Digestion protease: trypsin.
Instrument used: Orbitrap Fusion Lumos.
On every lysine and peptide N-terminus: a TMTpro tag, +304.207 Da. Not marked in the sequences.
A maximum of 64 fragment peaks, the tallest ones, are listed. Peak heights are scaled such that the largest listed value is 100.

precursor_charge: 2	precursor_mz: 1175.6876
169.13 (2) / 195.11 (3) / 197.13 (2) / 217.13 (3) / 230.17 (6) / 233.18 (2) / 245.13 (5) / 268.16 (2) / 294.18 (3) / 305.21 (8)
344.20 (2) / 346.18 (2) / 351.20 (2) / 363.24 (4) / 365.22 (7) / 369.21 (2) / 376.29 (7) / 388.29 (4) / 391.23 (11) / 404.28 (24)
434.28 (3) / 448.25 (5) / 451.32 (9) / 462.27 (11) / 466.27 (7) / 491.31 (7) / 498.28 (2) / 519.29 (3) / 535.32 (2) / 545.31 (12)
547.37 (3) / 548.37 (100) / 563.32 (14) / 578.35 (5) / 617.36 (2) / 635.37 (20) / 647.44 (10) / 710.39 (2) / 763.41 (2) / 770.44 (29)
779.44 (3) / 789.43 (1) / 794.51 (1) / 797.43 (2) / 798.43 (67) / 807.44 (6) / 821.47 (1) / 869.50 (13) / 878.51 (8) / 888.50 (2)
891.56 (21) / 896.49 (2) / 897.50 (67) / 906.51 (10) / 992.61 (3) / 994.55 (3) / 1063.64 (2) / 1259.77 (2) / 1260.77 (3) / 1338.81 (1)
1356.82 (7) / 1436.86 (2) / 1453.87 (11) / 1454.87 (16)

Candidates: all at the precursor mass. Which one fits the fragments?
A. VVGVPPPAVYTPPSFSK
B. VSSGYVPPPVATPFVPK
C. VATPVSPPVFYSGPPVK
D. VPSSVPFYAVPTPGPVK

B, sequence VSSGYVPPPVATPFVPK.

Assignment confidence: firm
Fragment matches: 451.32 (y1 +K); 548.37 (y2 +P); 647.44 (y3 +V); 794.51 (y4 +F); 891.56 (y5 +P); 992.61 (y6 +T); 1063.64 (y7 +A); 1259.77 (y9 +PV); 1356.82 (y10 +P); 1453.87 (y11 +P); 404.28 (b1 +V); 491.31 (b2 +S); 578.35 (b3 +S); 635.37 (b4 +G); 798.43 (b5 +Y); 897.50 (b6 +V); 994.55 (b7 +P); 1338.81 (y10-H2O); 617.36 (b4-H2O); 376.29 (a1); 770.44 (a5); 869.50 (a6); 169.13 (internal VP-CO); 195.11 (internal PP); 197.13 (internal VP); 217.13 (internal PF-CO); 245.13 (internal PF); 268.16 (internal PVA); 294.18 (internal VPP); 344.20 (internal PFV); 346.18 (internal TPF); 365.22 (internal PPVA); 369.21 (internal PVAT); 391.23 (internal VPPP); 462.27 (internal PPPVA); 466.27 (internal PPVAT); 563.32 (internal PPPVAT); 305.21 (intact tag); 1454.87 (y11 isotope)